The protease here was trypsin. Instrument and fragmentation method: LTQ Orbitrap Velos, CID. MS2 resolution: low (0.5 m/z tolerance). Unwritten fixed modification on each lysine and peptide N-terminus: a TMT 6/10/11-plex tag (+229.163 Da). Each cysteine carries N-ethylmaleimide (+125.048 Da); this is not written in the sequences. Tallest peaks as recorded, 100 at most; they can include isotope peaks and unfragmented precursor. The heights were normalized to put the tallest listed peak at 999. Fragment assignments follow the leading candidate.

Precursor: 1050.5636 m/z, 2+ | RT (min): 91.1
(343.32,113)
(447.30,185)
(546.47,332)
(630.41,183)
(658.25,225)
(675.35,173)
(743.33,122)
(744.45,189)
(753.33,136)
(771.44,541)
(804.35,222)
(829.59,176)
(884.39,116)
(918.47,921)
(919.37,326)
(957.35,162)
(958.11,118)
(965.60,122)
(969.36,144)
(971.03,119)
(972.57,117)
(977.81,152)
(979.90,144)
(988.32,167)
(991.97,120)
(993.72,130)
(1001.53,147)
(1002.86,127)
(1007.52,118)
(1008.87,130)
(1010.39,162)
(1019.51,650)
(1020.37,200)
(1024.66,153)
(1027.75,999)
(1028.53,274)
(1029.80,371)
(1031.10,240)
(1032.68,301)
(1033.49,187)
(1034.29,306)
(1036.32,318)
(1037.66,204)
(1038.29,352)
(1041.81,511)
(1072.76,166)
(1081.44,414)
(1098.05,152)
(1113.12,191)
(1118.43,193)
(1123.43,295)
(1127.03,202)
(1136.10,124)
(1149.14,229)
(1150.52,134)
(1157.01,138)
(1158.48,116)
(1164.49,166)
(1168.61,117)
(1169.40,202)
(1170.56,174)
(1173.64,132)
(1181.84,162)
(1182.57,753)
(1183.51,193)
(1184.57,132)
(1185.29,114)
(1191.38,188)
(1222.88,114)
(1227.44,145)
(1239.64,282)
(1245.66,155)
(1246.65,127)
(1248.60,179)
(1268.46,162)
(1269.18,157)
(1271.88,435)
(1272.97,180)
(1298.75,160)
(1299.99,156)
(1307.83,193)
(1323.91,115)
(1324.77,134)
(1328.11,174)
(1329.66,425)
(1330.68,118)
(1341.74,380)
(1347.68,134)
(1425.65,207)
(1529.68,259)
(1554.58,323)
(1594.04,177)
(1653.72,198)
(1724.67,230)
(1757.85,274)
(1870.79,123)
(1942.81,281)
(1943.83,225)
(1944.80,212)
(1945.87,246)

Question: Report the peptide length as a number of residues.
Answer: 13 residues in total.

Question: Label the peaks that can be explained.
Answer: y2+ +AK at 447.30, y3+ +V at 546.47, y4+ +E at 675.35, y5+ +E at 804.35, y7+ +TN at 1019.51, y8+ +Y at 1182.57, y9+ +F at 1329.66, y11+ +SL at 1529.68, y12+ +C at 1757.85, b1+ +L at 343.32, b3+ +CS at 658.25, b4+ +L at 771.44, b6+ +FY at 1081.44, b9+ +TNE at 1425.65, b10+ +E at 1554.58, b11+ +V at 1653.72, b12+ +A at 1724.67, y7-H2O+ at 1001.53, b4-H2O+ at 753.33, a3+ at 630.41, a4+ at 743.33, y6+ or b5+ at 918.47, b7-H2O+ or y8-H2O+ at 1164.49, prec-H2O++ at 1041.81, y7+ M+1 at 1020.37, y8+ M+1 at 1183.51, y9+ M+1 at 1330.68

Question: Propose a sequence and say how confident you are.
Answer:
* LCSLFYTNEEVAK 99%